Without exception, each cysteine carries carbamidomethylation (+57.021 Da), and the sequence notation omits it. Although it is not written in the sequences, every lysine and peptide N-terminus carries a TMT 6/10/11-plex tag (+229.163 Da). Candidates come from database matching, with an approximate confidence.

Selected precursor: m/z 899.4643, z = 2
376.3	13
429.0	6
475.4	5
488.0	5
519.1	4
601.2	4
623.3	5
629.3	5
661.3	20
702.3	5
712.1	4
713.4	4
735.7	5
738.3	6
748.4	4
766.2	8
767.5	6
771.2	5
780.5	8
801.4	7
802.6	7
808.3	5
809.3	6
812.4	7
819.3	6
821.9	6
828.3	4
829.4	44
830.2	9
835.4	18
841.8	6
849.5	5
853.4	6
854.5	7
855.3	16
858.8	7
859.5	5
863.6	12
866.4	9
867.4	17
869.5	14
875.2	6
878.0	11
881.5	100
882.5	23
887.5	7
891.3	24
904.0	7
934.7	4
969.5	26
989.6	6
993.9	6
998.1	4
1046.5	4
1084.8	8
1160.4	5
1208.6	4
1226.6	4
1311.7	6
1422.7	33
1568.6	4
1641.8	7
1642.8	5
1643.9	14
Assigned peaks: {"376.3": "y(1) +K", "475.4": "y(2) +V", "969.5": "y(7)", "1311.7": "y(10) +NID", "601.2": "b(3) +EQN", "829.4": "b(5) +ID", "989.6": "b(6) +C", "1046.5": "b(7) +G", "1160.4": "b(9) +GG", "1422.7": "b(11) +YV", "812.4": "b(5)-NH3", "801.4": "a(5)", "891.3": "parent-NH3²⁺"}
Matches: {"EQNIDCGGGYVK": "99%"}
Elemental formula: C71[13C]8H126N18[15N]2O25S | Intensity explained: 28% | Protein: Calreticulin (Calr, P14211) | Protein positions: 100-111 | Species: Mus musculus

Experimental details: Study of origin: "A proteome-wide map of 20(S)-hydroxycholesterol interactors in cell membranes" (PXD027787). The sample analysed here came from Mus musculus. Sample conditions: strain: NIH3T3; material: cell lysate; extract: biotinylated 20(S)-hydroxycholesterol probe pulldown; method: TMT6plex labelling, real-time search. Digestion of the proteins employed trypsin. Spectra were acquired by CID fragmentation. Low-resolution MS/MS; allow 0.5 m/z on fragment masses.